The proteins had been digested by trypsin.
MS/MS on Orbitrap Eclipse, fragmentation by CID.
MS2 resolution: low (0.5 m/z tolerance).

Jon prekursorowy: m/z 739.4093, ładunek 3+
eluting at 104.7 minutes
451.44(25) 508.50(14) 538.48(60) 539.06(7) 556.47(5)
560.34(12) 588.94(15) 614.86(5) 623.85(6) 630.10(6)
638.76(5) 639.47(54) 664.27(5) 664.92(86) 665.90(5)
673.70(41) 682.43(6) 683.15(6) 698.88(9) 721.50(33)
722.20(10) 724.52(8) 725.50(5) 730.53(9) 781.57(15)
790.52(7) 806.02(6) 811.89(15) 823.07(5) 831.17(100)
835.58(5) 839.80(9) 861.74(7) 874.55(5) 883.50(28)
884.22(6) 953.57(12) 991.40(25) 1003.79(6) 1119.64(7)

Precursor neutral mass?
By the relation M = (m/z − 1.00728) × 3, M is 2215.206 Da.

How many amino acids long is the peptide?
Residues: 15.

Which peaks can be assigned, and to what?
451.44 -> y1+ | 538.48 -> y2+ | 724.52 -> y4+ | 664.27 -> y10++ | 721.50 -> y11++ | 1003.79 -> b6+ | 682.43 -> b10++ | 790.52 -> b12++ | 839.80 -> b13++ | 883.50 -> b14++ | 673.70 -> b10-H2O++ | 781.57 -> b12-H2O++ | 831.17 -> b13-H2O++ | 874.55 -> b14-H2O++

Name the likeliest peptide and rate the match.
[TMTpro]-LEIDDLSSSVESVSK[TMTpro] 0.99

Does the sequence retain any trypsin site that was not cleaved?
No, none.